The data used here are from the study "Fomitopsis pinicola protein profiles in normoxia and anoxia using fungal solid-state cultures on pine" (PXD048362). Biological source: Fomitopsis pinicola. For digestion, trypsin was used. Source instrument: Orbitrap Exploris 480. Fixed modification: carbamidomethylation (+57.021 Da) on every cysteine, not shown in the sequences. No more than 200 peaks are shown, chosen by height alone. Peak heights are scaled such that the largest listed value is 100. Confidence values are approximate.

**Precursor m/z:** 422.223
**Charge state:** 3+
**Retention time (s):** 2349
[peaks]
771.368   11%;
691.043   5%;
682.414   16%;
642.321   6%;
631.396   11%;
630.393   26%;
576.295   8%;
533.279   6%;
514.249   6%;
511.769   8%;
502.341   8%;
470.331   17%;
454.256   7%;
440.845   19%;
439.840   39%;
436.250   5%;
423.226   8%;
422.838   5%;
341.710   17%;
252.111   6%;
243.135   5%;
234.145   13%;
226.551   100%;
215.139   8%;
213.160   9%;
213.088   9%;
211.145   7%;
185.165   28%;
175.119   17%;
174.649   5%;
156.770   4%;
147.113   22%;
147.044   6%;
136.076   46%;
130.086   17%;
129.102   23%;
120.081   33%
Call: LEDARDALFSK
Est. probability: 99%
Competing matches: none found
Theoretical neutral mass: 1263.6459 Da | Share of listed intensity explained: 27% | Bonds covered: 6 of 10 | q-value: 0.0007 | Neutral mass: 1263.647 Da
Fragment matches: immonium F (120.081), y1-H2O (129.102), y1-NH3 (130.086), y1 (147.113), a2 (215.139), y2 (234.145), b2 (243.135), y8^2+ (454.256), y9^2+ (511.769), y10^2+ (576.295), b7 (771.368)